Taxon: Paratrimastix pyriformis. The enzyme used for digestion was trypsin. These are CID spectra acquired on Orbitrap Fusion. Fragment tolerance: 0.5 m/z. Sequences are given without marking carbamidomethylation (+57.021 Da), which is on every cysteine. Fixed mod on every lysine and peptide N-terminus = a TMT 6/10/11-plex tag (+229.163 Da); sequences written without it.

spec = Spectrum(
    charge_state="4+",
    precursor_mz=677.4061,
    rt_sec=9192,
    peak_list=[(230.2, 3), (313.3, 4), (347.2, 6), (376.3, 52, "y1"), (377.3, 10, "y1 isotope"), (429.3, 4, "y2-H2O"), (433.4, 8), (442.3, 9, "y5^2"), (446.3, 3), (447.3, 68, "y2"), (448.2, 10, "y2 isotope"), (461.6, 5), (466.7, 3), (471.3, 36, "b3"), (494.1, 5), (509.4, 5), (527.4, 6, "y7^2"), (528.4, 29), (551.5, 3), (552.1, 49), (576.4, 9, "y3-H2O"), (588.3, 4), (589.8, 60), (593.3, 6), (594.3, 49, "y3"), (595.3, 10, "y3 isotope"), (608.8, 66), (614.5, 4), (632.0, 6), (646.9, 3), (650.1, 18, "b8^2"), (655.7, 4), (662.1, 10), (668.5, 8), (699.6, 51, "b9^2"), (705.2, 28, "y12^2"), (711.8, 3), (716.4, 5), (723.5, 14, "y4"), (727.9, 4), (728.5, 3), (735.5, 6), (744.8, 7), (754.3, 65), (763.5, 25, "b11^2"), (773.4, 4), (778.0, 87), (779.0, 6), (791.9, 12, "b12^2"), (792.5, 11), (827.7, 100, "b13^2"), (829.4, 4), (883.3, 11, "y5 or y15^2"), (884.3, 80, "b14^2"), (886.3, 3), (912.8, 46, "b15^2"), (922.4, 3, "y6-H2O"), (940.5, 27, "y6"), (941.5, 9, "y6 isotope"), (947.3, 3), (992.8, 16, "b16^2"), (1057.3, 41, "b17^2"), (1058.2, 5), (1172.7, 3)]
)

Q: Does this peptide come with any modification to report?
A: No.

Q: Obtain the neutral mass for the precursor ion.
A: Mass (neutral) 2705.595 Da, computed as (m/z − 1.00728) × 4.

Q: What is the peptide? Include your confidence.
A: LGALKPFLVGAGALGCEFAK (confident, 99%)

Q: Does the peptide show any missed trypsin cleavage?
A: No.

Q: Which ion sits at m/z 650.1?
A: Ion: b8^2. m/z: 650.1. Corresponds to the first 8 residues (LGALKPFL), charge 2+.

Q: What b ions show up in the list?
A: b3, b8, b9, b11, b12, b13, b14, b15, b16 and b17.